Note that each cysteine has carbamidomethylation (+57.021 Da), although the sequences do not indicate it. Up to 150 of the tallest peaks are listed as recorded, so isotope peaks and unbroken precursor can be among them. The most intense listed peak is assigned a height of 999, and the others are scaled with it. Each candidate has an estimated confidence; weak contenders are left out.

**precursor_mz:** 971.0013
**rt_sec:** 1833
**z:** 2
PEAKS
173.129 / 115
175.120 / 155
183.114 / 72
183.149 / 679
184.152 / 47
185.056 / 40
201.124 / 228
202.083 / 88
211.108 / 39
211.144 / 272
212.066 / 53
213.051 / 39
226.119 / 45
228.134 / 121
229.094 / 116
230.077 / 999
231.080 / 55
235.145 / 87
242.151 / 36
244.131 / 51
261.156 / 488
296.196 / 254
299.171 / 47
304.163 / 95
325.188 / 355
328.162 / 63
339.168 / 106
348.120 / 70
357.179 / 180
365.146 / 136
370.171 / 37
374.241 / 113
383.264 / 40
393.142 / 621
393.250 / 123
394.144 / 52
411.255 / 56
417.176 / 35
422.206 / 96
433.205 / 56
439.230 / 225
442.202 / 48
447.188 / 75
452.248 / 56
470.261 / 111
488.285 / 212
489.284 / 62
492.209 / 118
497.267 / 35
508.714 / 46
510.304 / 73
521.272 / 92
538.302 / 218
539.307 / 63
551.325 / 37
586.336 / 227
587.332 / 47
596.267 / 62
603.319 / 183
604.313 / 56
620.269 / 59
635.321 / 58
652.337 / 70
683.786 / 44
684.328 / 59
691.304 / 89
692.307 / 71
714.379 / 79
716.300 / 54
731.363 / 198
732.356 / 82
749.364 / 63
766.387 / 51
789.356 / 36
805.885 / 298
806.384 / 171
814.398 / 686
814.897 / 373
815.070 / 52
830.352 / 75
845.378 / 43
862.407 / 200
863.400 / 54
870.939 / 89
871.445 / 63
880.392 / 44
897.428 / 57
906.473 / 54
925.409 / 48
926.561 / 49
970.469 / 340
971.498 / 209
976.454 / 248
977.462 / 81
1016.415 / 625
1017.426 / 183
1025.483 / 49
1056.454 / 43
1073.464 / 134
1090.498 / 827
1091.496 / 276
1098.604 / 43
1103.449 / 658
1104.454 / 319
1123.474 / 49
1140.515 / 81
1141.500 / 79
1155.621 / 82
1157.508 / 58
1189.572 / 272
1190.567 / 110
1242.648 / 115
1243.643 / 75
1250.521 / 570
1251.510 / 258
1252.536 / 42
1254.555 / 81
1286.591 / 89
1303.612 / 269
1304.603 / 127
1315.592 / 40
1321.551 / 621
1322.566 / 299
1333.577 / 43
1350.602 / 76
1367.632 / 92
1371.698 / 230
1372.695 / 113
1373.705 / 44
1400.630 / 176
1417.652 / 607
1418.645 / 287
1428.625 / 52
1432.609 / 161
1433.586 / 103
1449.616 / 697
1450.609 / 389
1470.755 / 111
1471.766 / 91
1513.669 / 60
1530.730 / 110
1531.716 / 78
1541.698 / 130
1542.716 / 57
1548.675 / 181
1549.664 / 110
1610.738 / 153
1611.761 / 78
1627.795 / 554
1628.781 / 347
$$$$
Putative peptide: LSIPINNVNNMQDNINK
ID confidence: near certain, 99%
Modified residues: none
Calculated monoisotopic mass: 1939.9786 Da
Mass error: +4.9 ppm
Share of listed intensity explained: 37%
Neutral mass: 1939.988 Da
Fragment assignments:
173.13	a2
183.11	b2-H2O
201.12	b2
244.13	y2-NH3
261.16	y2
296.20	b3-H2O
325.19	internal-PIN
328.16	internal-NNV
374.24	y3
383.26	a4
393.25	b4-H2O
411.26	b4
439.23	internal-PINN
488.29	y4
489.28	y4 iso1
538.30	internal-PINNV
539.31	internal-PINNV iso1
603.32	y5
731.36	y6
805.89	y14-NH3++
806.38	y14-NH3++ iso1
814.40	y14++
814.90	y14++ iso1
845.38	y7-NH3
862.41	y7
870.94	y15++
871.45	y15++ iso1
976.45	y8
977.46	y8 iso1
1073.46	y9-NH3
1090.50	y9
1091.50	y9 iso1
1189.57	y10
1190.57	y10 iso1
1286.59	y11-NH3
1303.61	y11
1400.63	y12-NH3
1417.65	y12
1418.65	y12 iso1
1530.73	y13
1627.80	y14
Another precursor seems to contribute: DNYVQAFSPCYYEER (2+, m/z 970.91): y1 175.12, b2 230.08, y2 304.16, b3 393.14, y3 433.21, b4 492.21, y4 596.27, b5 620.27, b6 691.30, b8 925.41, y7 1016.42, y8 1103.45, y9 1250.52, y10 1321.55, y11 1449.62, y12 1548.68

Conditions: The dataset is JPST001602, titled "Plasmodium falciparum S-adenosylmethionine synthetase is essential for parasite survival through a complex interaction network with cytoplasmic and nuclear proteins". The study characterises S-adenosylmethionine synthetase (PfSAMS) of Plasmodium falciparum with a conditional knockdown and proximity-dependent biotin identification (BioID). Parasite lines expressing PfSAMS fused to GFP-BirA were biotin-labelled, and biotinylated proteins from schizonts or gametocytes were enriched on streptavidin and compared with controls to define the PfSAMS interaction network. The digesting enzyme was trypsin. MS2 fragmentation method: HCD.